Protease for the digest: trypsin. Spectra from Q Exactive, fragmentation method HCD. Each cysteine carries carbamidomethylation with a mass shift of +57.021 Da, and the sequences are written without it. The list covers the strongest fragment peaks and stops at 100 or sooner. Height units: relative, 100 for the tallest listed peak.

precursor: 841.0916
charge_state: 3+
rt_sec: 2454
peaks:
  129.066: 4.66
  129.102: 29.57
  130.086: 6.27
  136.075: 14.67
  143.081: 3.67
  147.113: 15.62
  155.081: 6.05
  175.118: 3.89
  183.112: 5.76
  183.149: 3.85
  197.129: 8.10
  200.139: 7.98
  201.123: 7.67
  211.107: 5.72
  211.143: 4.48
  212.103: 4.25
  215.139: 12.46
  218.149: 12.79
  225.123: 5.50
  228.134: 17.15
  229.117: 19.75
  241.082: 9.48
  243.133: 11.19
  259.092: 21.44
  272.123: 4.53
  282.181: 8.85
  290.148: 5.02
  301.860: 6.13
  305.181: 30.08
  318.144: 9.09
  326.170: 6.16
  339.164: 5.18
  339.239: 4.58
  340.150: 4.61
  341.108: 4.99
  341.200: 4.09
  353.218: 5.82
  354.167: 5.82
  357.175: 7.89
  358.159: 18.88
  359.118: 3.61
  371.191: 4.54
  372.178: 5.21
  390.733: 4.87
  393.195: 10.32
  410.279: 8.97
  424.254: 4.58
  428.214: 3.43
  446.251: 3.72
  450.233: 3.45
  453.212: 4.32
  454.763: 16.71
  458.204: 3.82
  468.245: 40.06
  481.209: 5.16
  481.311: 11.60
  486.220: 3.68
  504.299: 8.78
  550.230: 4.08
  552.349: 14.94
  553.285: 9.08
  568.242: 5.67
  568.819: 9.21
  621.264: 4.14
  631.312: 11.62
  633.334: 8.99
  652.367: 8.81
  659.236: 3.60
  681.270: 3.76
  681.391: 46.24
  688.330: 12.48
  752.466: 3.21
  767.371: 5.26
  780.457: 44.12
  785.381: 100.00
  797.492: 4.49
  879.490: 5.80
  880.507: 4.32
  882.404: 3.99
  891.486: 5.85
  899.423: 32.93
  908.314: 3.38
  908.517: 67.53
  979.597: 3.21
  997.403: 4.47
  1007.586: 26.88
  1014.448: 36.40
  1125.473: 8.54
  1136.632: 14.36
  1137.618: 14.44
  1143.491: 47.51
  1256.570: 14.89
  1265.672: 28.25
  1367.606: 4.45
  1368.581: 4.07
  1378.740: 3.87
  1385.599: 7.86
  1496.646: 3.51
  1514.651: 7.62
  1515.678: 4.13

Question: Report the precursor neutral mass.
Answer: Mass (neutral) 2520.253 Da, computed as (m/z − 1.00728) × 3.

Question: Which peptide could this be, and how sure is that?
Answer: KPLAAAEVQVEEIEDNPGYYSAK
How sure: secure
Lower-ranked matches: n/a

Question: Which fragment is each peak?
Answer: 147.113 is y1, 218.149 is y2, 305.181 is y3, 468.245 is y4, 631.312 is y5, 688.330 is y6, 785.381 is y7, 393.195 is y7^2, 899.423 is y8, 1014.448 is y9, 1143.491 is y10, 1256.570 is y11, 1514.651 is y13, 339.239 is b3, 410.279 is b4, 481.311 is b5, 552.349 is b6, 681.391 is b7, 341.200 is b7^2, 780.457 is b8, 390.733 is b8^2, 908.517 is b9, 454.763 is b9^2, 1007.586 is b10, 504.299 is b10^2, 1136.632 is b11, 568.819 is b11^2, 1265.672 is b12, 633.334 is b12^2, 1378.740 is b13, 129.102 is y1-H2O, 130.086 is y1-NH3, 200.139 is y2-H2O, 201.123 is y2-NH3, 450.233 is y4-H2O, 767.371 is y7-H2O, 882.404 is y8-NH3, 1125.473 is y10-H2O, 1367.606 is y12-H2O, 1368.581 is y12-NH3, 1496.646 is y13-H2O, 197.129 is b4-NH3^2, 891.486 is b9-NH3, 446.251 is b9-NH3^2, 752.466 is a8, 979.597 is a10, 143.081 is internal AA, 155.081 is internal PG, 183.149 is internal PL-CO, 211.107 is internal EV-H2O, 211.143 is internal PL, 212.103 is internal NP, 215.139 is internal EI-CO, 225.123 is internal EI-H2O, 228.134 is internal VQ, 229.117 is internal EV, 241.082 is internal EE-H2O, 243.133 is internal EI, 259.092 is internal EE, 272.123 is internal AAE, 282.181 is internal PLA, 318.144 is internal PGY, 339.164 is internal EVQ-H2O, 340.150 is internal VEE-H2O, 341.108 is internal EDN-H2O, 353.218 is internal PLAA, 354.167 is internal EEI-H2O, 357.175 is internal EVQ, 358.159 is internal VEE, 359.118 is internal EDN, 371.191 is internal AAEV, 372.178 is internal EEI, 424.254 is internal PLAAA, 428.214 is internal AEVQ, 481.209 is internal PGYY, 486.220 is internal QVEE, 568.242 is internal PGYYS, 136.075 is Y immonium

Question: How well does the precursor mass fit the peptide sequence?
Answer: Theoretical m/z 841.0867; mass error +5.8 ppm.

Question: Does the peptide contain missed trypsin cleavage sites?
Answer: No missed sites.